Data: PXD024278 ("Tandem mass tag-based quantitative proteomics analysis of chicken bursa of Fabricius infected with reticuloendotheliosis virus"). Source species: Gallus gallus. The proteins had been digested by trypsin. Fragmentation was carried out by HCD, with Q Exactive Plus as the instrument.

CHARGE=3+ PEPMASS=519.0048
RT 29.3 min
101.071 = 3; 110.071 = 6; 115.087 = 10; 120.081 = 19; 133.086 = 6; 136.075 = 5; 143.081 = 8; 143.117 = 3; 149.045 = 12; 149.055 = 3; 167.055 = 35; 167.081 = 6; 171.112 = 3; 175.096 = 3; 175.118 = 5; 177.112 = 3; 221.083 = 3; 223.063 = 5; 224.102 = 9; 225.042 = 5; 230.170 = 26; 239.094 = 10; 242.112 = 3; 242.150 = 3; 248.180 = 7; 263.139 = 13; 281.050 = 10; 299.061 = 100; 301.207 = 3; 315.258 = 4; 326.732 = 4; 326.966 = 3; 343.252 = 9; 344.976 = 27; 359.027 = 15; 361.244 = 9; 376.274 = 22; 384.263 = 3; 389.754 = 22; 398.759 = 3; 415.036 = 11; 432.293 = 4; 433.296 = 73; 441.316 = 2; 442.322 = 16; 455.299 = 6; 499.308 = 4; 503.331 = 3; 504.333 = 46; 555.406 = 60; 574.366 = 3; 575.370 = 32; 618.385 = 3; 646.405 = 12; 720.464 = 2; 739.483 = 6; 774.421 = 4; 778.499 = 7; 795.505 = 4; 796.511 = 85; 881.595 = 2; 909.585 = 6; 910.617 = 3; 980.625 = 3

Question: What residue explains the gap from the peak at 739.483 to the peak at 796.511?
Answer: Gap 57.028: glycine (G), residue mass 57.021.

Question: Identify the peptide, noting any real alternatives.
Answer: (tmt)-IVLPSGLAAAGK(tmt)
Match confidence: 99%

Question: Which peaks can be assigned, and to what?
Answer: 115.087 = internal-AA-CO, 143.081 = internal-AA, 143.117 = internal-GL-CO, 171.112 = internal-GL, 224.102 = internal-PSG-H2O, 230.170 = cleaved tag, 242.112 = internal-PSG, 242.150 = internal-GLA, 315.258 = a1+, 343.252 = b1+, 376.274 = y1+, 433.296 = y2+, 442.322 = b2+, 504.333 = y3+, 555.406 = b3+, 575.370 = y4+, 646.405 = y5+, 739.483 = b5+, 778.499 = b6-H2O+, 796.511 = b6+, 980.625 = b8+

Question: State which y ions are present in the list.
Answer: y1, y2, y3, y4 and y5.

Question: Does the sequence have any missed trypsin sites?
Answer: Missed sites: 0.